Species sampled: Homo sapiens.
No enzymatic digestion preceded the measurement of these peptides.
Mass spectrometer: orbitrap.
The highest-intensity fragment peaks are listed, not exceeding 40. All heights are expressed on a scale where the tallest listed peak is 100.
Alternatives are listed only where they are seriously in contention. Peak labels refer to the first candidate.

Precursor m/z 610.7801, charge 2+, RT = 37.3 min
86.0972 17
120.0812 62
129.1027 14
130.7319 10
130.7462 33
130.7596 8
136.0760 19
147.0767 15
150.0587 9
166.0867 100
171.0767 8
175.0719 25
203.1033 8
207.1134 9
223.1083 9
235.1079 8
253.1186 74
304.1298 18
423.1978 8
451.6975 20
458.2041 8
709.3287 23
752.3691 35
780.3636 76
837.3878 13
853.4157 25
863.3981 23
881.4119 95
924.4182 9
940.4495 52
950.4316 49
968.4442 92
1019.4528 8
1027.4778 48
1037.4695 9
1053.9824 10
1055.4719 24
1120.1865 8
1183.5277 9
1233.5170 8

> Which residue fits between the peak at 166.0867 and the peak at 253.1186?
Observed difference: 87.0319. Matching residue: serine (S). Residue mass: 87.0320.

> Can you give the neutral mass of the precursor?
1219.546 Da, i.e. (m/z − 1.00728) × 2.

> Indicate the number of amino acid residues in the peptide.
Length: 11 residues.

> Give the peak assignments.
imm(F) 120.0812
imm(Y) 136.0760
int(SS-CO) 147.0767
y1 166.0867
int(SS) 175.0719
a2 223.1083
y2-H2O 235.1079
y2 253.1186
b6 709.3287
a7 752.3691
b7 780.3636
a8 853.4157
b8-H2O 863.3981
b8 881.4119
a9 940.4495
b9-H2O 950.4316
b9 968.4442
a10 1027.4778
b10-H2O 1037.4695
b10 1055.4719

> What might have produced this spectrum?
SYRQSSATSSF [99%]

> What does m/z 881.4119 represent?
The ion at m/z 881.4119 is b8, corresponding to the first 8 residues (SYRQSSAT), charge 1+.

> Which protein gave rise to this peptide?
Keratin, type I cytoskeletal 19 (KRT19, P08727), residues 5 to 15.

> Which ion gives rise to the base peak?
The peak at m/z 166.0867 comes from y1, that is, the last residue (F), charge 1+.